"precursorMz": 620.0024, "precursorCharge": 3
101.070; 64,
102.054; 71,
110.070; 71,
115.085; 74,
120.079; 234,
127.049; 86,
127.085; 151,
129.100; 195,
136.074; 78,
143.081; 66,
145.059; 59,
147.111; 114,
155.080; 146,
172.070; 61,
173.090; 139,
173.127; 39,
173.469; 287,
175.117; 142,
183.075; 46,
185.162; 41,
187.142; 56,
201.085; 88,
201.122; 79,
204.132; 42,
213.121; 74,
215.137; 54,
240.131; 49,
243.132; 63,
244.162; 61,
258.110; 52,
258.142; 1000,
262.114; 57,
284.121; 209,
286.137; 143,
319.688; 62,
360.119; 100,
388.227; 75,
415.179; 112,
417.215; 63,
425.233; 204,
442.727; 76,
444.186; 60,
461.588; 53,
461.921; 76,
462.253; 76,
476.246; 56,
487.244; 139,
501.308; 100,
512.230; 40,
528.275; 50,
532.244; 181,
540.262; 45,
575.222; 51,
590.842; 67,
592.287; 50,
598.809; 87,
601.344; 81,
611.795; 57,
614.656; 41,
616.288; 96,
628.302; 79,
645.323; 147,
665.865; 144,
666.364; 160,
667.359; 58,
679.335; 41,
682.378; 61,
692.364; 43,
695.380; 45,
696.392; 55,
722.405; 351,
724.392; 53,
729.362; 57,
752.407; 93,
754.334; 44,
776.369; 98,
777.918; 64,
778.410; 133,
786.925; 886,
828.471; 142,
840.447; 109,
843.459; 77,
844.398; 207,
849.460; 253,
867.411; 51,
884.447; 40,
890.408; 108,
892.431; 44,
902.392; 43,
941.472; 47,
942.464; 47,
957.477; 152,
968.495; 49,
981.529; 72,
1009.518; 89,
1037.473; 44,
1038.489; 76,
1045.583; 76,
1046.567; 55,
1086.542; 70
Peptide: (cam)-DLEIERPVPGGHINVR
Confidence: 0.65
Not ruled out: D(cam)LEIERPVPGGHINVR (confidence 0.20)
Ion assignments for the first candidate: immonium E (102.05); immonium H (110.07); internal PG-CO (127.09); a1 (145.06); internal PG (155.08); y1 (175.12); internal LE-CO (215.14); internal LE (243.13); a2 (258.14); b2 (286.14); y5++ (319.69); y3 (388.23); b3 (415.18); y8++ (425.23); y4 (501.31); internal EIER (528.28); y11++ (601.34); y12++ (665.87); y12++ isotope (666.36); b12++ (679.34); y6 (695.38); y13++ (722.41); y7 (752.41); y14-H2O++ (777.92); y14-NH3++ (778.41); y14++ (786.93); y15++ (843.46); y8 (849.46); a8 (981.53); b8 (1009.52); y10 (1045.58)

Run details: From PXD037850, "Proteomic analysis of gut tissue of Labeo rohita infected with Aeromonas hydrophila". Species sampled: Labeo rohita. The sample: material: intestine tissue; treatment: vehicle (PBS injection); time: 48 hours post infection. Proteins were digested with trypsin. Tandem mass spectra were obtained on Orbitrap Fusion by means of HCD fragmentation.